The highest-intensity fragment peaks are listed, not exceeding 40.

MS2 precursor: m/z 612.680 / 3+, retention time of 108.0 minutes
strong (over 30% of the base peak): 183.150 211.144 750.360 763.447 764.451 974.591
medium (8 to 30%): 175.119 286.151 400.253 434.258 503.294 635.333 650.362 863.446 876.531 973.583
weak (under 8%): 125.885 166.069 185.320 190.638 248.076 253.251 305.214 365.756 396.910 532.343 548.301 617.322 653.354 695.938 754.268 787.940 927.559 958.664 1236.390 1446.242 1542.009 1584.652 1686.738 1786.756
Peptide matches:
  [+304.2071]-ENSDIPILFSLQR (99%)
Mods: a TMTpro tag on the N-terminus | Formula: C76[13C]7H135N19[15N]2O25 | Share of listed intensity explained: 64% | Bonds covered: 10 of 12 | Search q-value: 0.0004 | Protein: Lysophospholipase D GDPD1 (Gdpd1, Q0VGK4) | Location: 192-204 | Taxon: Rattus norvegicus
Fragment ions:
175.119 → y(1) +R
503.294 → y(4) +SLQ
650.362 → y(5) +F
763.447 → y(6) +L
876.531 → y(7) +I
973.583 → y(8) +P
434.258 → b(1) +[+304.2071]-E
548.301 → b(2) +N
635.333 → b(3) +S
750.360 → b(4) +D
863.446 → b(5) +I
286.151 → y(2)-NH3
617.322 → b(3)-H2O
183.150 → int IP-CO
211.144 → int IP
305.214 → cleaved tag

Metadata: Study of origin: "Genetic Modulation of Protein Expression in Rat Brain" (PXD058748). Material from Rattus norvegicus was analysed. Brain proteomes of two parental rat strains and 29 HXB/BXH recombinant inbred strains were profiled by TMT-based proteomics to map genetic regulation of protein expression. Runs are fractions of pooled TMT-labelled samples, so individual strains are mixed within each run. Sample conditions: material: whole brain. The enzyme used for digestion was trypsin. The fragmentation method was HCD, and the measurements were made on Orbitrap Fusion.